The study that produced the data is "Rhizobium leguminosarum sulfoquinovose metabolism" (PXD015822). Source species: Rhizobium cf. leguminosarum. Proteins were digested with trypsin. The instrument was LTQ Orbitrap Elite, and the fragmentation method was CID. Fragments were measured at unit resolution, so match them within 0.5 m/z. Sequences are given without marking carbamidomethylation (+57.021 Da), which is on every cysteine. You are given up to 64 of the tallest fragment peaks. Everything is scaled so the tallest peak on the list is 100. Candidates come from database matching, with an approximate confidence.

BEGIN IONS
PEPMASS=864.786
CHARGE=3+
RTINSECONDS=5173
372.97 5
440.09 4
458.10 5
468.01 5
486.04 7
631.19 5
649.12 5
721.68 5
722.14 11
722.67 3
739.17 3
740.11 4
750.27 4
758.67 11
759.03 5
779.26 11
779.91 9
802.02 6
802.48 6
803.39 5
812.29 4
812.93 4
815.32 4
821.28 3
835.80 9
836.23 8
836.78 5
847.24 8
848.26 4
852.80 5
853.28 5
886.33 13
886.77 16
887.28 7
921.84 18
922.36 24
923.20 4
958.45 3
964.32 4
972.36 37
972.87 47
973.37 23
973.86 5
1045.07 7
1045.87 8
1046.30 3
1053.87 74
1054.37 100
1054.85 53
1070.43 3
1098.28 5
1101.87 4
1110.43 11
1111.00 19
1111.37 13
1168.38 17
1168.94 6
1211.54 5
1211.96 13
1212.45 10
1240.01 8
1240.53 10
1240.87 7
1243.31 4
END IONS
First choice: LGSDIYTATIDLGGQEVELNDLKK - 0.99
Mods: none; Monoisotopic mass: 2591.3330 Da; Intensity explained: 37%; Cleavages seen: 11 of 23; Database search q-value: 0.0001; Protein: Cell division protein FtsA (ftsA, A0A179BX93); Position in protein: 113-136; Observed mass: 2591.336 Da
Peak identities:
y19++	1054.37
y18++	972.87
y20++	1111.00
y17++	921.84
y21++	1168.38
y16++	886.77
y22++	1211.96
y13++	722.14
y14++ or y21+++	779.26
y23++	1240.53
y15++	835.80
b7	750.27
y8	958.45